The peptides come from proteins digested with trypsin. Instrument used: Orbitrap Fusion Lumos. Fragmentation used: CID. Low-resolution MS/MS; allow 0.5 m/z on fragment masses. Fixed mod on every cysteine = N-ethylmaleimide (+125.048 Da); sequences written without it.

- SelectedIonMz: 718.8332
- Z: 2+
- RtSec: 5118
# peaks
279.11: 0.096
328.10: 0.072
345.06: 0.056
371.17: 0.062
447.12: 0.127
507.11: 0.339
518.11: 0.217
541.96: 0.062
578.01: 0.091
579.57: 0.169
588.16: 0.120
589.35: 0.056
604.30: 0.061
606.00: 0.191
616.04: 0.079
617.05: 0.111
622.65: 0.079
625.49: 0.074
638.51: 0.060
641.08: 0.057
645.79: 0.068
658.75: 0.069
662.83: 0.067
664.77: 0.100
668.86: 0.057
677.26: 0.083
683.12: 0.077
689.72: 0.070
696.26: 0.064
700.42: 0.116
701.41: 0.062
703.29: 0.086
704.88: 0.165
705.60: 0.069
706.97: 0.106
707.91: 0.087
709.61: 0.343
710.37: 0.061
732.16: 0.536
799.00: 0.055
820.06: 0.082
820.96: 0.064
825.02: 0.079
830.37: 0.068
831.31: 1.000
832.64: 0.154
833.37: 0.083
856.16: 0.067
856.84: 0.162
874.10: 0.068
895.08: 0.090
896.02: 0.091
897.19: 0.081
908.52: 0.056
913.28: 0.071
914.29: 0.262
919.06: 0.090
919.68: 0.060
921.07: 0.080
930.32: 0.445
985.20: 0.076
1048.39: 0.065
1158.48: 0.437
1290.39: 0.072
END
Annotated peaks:
- y4, 518.11
- y5, 617.05
- y6, 732.16
- y7, 831.31
- y8, 930.32
- y9, 1158.48
- y9^2, 579.57
- b2, 279.11
- b3, 507.11
- b4, 606.00
- b5, 704.88
- b6, 820.06
- b7, 919.06
- b8, 1048.39
- b10, 1290.39
- y3-H2O, 371.17
- y8-NH3, 913.28
- b4-H2O, 588.16
- a4, 578.01
- p-H2O^2, 709.61
- b4-H2O+i, 589.35
Proposed peptide: YDCVVDVEELK (99%)
PTMs: only the fixed ones
Error: -1.6 ppm
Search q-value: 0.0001
Stretches of unproven order: Y1-D2, E9-L10